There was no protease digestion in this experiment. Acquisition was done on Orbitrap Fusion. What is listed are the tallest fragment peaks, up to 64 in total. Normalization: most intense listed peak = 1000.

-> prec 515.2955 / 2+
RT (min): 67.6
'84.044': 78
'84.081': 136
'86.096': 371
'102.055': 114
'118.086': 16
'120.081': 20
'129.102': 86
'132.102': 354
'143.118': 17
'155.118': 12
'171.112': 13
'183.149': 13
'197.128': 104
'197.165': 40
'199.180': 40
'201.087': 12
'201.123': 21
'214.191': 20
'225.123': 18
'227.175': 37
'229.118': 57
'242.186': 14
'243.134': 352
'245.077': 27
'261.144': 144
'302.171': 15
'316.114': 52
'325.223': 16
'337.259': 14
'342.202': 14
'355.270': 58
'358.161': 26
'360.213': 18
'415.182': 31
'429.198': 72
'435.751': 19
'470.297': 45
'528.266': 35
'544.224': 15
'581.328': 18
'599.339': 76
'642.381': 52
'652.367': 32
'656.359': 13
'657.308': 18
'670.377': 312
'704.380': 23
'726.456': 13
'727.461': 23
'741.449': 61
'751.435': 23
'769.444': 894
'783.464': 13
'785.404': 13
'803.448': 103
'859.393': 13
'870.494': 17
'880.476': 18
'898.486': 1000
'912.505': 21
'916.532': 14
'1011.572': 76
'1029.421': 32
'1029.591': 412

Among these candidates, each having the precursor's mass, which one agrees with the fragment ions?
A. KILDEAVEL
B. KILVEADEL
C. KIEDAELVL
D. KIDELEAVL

A, KILDEAVEL.

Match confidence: 99%
Assigned peaks:
* 132.102 = y1
* 261.144 = y2
* 360.213 = y3
* 242.186 = b2
* 355.270 = b3
* 470.297 = b4
* 599.339 = b5
* 670.377 = b6
* 769.444 = b7
* 898.486 = b8
* 243.134 = y2-18
* 342.202 = y3-18
* 657.308 = y6-18
* 337.259 = b3-18
* 581.328 = b5-18
* 652.367 = b6-18
* 751.435 = b7-18
* 880.476 = b8-18
* 214.191 = a2
* 642.381 = a6
* 741.449 = a7
* 870.494 = a8
* 143.118 = int(AV-28)
* 171.112 = int(AV)
* 199.180 = int(IL-28)
* 201.087 = int(EA)
* 201.123 = int(LD-28)
* 227.175 = int(IL)
* 229.118 = int(LD)
* 245.077 = int(DE)
* 316.114 = int(DEA)
* 358.161 = int(LDE)
* 415.182 = int(DEAV)
* 429.198 = int(LDEA)
* 84.044 = immonium E-18
* 84.081 = immonium K-17
* 86.096 = immonium L/I
* 102.055 = immonium E